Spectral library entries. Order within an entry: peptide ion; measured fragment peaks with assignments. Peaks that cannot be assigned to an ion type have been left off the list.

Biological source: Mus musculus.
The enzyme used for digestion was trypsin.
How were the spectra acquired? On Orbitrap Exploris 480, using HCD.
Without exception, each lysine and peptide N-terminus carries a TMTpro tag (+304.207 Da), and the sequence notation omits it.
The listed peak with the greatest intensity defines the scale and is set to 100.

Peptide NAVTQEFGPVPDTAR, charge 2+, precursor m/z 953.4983
347.20,100 [y3] | 490.29,53 [b2] | 589.36,47 [b3] | 1317.64,44 [y12] | 959.49,41 [y9] | 419.26,41 [b1] | 559.28,40 [y5] | 175.12,34 [y1] |
947.51,30 [b6] | 812.42,28 [y8] | 542.25,27 [y5-NH3] | 1487.74,22 [y14] | 1151.60,21 [b8] | 690.41,17 [b4] | 1094.57,17 [b7] | 1088.53,16 [y10] |
1416.70,15 [y13] | 755.40,15 [y7] | 462.30,15 [a2] | 818.47,14 [b5] | 1216.59,14 [y11] | 561.37,13 [a3] | 1347.71,9 [b10] | 944.99,9 [prec-NH3²⁺] |
305.21,9 [tag ion] | 795.40,8 [y8-NH3] | 391.26,7 [a1]
Confidence in the match: 99%